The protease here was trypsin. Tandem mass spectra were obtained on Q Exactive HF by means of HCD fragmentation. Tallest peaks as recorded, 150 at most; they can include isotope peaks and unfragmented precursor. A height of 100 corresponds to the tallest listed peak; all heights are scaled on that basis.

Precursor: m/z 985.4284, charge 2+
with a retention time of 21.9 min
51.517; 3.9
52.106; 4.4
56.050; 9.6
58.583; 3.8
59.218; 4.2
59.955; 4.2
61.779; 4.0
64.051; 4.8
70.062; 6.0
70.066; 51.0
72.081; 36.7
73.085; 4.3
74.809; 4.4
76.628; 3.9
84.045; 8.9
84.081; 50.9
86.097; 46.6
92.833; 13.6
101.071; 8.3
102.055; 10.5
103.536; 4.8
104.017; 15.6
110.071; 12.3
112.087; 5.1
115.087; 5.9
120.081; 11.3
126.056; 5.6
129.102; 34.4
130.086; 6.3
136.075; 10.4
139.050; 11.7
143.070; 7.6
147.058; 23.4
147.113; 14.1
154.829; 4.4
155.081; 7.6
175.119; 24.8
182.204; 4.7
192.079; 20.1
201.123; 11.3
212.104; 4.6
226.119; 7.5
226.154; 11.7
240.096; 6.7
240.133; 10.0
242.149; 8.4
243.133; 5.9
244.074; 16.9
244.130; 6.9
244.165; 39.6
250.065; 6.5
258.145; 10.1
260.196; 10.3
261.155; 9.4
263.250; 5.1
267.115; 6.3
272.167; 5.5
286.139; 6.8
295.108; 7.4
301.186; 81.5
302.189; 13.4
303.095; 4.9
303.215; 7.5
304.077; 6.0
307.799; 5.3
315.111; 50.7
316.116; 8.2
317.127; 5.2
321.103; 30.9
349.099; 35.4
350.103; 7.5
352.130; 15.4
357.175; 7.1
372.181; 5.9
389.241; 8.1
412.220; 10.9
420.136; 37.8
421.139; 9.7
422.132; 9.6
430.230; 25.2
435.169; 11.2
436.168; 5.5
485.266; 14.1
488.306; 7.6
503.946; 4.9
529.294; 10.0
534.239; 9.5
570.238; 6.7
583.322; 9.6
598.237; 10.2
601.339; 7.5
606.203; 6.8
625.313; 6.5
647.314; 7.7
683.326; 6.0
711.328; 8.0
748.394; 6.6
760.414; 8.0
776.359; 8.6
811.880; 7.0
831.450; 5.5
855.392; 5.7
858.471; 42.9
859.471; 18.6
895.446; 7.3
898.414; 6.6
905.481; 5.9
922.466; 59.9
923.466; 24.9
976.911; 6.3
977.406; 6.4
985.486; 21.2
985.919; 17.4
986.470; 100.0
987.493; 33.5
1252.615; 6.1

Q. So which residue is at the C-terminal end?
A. Lysine [K].

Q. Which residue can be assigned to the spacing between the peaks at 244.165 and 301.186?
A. Delta = 57.021; match: glycine (G) (residue mass 57.021).

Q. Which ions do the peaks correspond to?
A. 147.113 -> y1 +K, 244.165 -> y2 +P, 301.186 -> y3 +G, 430.230 -> y4 +E, 529.294 -> y5 +V, 625.313 -> y11²⁺, 349.099 -> b2 +C(+71.04)C(+71.04), 420.136 -> b3 +A, 606.203 -> b5 +AD, 129.102 -> y1-H2O, 130.086 -> y1-NH3, 226.154 -> y2-H2O, 412.220 -> y4-H2O, 147.058 -> a1, 321.103 -> a2, 976.911 -> precursor-NH3²⁺, 286.139 -> int. VEG, 317.127 -> int. C(+71.04)AA, 357.175 -> int. AVEG, 70.066 -> immonium P, 72.081 -> immonium V, 84.045 -> immonium E-H2O, 84.081 -> immonium K-NH3, 102.055 -> immonium E, 120.081 -> immonium F, 73.085 -> immonium V+i, 302.189 -> y3+i, 350.103 -> b2+i, 421.139 -> b3+i, 977.406 -> precursor-NH3²⁺+i

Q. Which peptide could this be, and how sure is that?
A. C(+71.04)C(+71.04)AADDKEAC(+71.04)FAVEGPK [0.99]

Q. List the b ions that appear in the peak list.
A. b2, b3 and b5.

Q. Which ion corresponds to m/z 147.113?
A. Identity of m/z 147.113: y1 - the last residue (K), charge 1+.

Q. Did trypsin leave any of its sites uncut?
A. 1, after K7.

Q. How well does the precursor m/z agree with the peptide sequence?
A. The computed m/z is 985.4263; the error is therefore +2.2 ppm.